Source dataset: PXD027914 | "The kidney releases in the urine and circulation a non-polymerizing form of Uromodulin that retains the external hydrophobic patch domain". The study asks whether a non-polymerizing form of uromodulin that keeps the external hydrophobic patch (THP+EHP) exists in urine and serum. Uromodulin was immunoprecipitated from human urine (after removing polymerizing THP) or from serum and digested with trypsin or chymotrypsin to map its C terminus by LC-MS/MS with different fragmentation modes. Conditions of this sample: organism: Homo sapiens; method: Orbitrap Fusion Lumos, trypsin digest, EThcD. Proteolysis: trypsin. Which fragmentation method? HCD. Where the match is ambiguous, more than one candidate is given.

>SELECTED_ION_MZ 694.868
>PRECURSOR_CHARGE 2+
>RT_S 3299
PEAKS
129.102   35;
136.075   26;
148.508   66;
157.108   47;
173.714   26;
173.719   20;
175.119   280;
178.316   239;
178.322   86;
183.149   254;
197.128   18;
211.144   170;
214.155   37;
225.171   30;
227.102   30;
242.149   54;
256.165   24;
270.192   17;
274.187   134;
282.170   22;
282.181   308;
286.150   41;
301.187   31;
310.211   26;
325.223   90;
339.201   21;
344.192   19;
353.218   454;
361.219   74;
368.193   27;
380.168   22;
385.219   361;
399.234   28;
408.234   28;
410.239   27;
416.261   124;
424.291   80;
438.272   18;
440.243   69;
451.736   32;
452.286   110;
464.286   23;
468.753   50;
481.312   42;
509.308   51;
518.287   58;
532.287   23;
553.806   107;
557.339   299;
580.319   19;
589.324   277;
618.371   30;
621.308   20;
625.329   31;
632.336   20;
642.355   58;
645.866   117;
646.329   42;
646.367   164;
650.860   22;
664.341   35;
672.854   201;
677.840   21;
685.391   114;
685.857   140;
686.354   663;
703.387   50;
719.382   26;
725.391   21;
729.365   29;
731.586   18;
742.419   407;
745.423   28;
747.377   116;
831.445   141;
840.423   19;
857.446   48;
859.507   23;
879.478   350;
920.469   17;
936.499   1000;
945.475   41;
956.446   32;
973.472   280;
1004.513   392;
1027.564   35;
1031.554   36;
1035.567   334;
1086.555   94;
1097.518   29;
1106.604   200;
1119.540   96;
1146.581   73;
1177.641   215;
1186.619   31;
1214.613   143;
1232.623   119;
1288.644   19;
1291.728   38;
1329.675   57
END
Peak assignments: y1 +R (175.119), y3 +LQ (416.261), y5 +PE (642.355), y7 +NT (857.446), y8 +F (1004.513), y9 +D (1119.540), y10 +I (1232.623), b2 +RI (270.192), b3 +D (385.219), b4 +F (532.287), b5 +N (646.329), b6 +T (747.377), b8 +PE (973.472), b9 +L (1086.555), b10 +Q (1214.613), y1-H2O (157.108), y2-NH3 (286.150), y3-NH3 (399.234), y5-NH3 (625.329), y6-H2O (725.391), y7-NH3 (840.423), b3-NH3 (368.193), b6-H2O (729.365), b8-NH3 (956.446), a6 (719.382), a8 (945.475), a10 (1186.619), prec-H2O++ (685.857), prec-NH3++ (686.354)
Best candidate: RIDFNTPELQR 0.99
Formula: C60H97N19O19 | Calculated monoisotopic mass: 1387.7208 Da | Intensity explained: 31%